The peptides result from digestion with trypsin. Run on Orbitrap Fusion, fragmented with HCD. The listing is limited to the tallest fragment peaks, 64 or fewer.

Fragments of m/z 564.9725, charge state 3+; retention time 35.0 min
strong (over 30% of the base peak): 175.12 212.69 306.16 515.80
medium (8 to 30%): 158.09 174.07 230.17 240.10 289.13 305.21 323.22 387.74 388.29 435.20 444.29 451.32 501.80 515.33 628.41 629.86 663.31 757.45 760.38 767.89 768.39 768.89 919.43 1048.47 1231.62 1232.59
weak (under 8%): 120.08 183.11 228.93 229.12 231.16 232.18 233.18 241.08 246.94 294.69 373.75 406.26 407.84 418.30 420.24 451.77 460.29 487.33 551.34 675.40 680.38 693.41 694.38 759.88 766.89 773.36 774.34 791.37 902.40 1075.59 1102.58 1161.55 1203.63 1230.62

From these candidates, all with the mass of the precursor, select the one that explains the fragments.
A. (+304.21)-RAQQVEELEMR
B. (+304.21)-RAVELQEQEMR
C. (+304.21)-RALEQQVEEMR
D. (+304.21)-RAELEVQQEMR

The answer is C.

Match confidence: firm, 99%
Annotated peaks: y1 175.12, y2 306.16, y3 435.20, y5 663.31, y6 791.37, y7 919.43, y8 1048.47, y9 1161.55, y10 1232.59, b1++ 231.16, b3++ 323.22, b4++ 387.74, b5++ 451.77, b6++ 515.80, b8++ 629.86, b9++ 694.38, y1-NH3 158.09, y2-NH3 289.13, y6-H2O 773.36, y6-NH3 774.34, y7-NH3 902.40, b2-NH3 515.33, b3-NH3 628.41, b4-NH3 757.45, int(VE) 229.12, whole tag 305.21